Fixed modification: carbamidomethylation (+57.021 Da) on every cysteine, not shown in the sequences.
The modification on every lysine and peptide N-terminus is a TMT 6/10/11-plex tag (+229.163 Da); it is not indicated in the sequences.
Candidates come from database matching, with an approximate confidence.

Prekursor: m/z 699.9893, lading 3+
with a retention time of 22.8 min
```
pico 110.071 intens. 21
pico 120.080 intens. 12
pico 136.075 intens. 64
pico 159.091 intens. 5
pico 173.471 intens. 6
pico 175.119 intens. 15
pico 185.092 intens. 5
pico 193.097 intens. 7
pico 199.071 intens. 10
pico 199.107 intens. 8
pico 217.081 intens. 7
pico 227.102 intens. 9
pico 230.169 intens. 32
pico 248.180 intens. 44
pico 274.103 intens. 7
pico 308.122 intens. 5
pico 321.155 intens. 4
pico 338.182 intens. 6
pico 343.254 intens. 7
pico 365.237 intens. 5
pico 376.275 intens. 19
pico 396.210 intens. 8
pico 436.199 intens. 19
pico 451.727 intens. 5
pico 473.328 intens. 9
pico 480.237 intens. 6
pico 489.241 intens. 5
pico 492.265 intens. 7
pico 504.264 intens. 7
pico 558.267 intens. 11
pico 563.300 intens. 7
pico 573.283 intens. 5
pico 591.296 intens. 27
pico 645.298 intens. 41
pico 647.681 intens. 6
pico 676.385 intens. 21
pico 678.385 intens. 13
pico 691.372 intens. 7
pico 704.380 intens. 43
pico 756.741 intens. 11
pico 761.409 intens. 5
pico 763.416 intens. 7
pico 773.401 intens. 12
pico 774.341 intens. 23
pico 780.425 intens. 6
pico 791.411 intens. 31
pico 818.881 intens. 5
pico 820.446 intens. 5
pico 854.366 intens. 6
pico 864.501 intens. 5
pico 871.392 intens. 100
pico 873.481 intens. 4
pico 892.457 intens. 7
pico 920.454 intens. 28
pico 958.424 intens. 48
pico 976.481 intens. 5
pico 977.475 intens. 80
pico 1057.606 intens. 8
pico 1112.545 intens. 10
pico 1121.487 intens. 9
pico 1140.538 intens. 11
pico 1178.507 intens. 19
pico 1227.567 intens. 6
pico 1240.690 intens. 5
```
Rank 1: Q[Ammonia-loss]YSLSEGYSPESGYYR
ID confidence: 75%
Other contenders: none
Observed mass: 2096.946 Da
Explained peaks:
mz,ion
136.075,immonium Y
175.119,y1
185.092,internal SP
199.071,internal SE-H2O
199.107,internal PE-CO
217.081,internal SE
227.102,internal PE
230.169,cleaved tag
274.103,internal SEG
308.122,internal GYS
321.155,y2-NH3
338.182,y2
436.199,y7²⁺
504.264,b2
558.267,y4
563.300,a3
573.283,b3-H2O
591.296,b3
645.298,y5
676.385,a4
704.380,b4
763.416,a5
773.401,b5-H2O
774.341,y6
791.411,b5
854.366,y7-NH3
871.392,y7
892.457,a6
920.454,b6
958.424,y8
977.475,b7
1112.545,a8
1121.487,y9
1140.538,b8
1178.507,y10
1227.567,b9

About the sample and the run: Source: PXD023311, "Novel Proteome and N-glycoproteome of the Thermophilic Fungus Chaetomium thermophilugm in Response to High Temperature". Sample species: Thermochaetoides thermophila. Sample details: strain: CGMCC 3.17990; material: mycelium; medium: CCM medium; time: 3 days growth; temperature: 30, 50 and 55 °C mixed in one TMT set; fraction: 18. Protein digestion was performed with trypsin. The measurements used Q Exactive Plus as the mass spectrometer and HCD for fragmentation.